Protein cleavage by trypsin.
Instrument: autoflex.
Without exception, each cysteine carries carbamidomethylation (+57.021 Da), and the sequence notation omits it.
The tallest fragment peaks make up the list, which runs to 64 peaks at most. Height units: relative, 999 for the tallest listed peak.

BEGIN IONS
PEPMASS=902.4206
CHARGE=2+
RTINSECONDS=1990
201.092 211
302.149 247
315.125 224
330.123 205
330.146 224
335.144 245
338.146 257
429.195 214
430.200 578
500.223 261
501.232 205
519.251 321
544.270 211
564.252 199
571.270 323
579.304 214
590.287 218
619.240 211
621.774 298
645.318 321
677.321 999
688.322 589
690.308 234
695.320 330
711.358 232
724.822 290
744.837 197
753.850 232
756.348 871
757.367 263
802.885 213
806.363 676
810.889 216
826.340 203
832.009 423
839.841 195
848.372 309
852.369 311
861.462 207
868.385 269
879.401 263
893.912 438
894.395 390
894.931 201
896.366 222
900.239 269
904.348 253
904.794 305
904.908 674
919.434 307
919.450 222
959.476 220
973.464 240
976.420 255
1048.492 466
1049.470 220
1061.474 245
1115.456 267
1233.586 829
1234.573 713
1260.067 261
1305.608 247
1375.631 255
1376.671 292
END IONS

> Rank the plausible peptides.
1) EAVEAAGQELESASQER 98%

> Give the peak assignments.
{"y6": 677.321, "b8": 756.348, "y11": 1233.586, "y7": 806.363, "y13++": 688.322, "y9": 1048.492, "parent-NH3++": 893.912, "b6": 571.270, "y4": 519.251, "b9-NH3": 868.385, "y13": 1375.631, "y8": 919.450, "y5": 590.287, "b4": 429.195, "y4-H2O": 501.232}

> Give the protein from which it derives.
Coiled-coil domain-containing protein 88B (CCDC88B, A6NC98), residues 795 to 811.